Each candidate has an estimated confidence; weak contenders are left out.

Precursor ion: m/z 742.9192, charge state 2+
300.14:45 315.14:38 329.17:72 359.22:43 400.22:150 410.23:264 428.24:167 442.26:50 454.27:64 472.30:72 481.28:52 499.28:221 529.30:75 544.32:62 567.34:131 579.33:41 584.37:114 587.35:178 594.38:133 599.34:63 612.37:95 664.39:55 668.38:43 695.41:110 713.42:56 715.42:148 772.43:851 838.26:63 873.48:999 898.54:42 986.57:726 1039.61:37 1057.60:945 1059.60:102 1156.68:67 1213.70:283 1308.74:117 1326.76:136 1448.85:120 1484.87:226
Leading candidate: ASIGVALTGQDILAR, probability 0.99
Modifications: none
Error: -8.1 ppm
Intensity explained: 76%
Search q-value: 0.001
Precursor neutral mass: 1483.824 Da
Residues the ladder does not order: A1-S2, D11-R15
What each peak is: y8 (873.48); y10 (1057.60); y7 (772.43); y9 (986.57); y12 (1213.70); b6 (499.28); y5 (587.35); b5 (428.24); int LTGQ (400.22); y6 (715.42); y13 (1326.76); y13-H2O (1308.74); a7 (584.37); b8-H2O (695.41); b7 (612.37); y10²⁺ (529.30); y11 (1156.68); b8 (713.42); b6-H2O (481.28); y10-H2O (1039.61)

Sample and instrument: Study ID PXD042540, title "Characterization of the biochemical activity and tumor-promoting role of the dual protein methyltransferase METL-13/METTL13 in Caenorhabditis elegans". Species: Caenorhabditis elegans. Proteins were digested with Glu-C.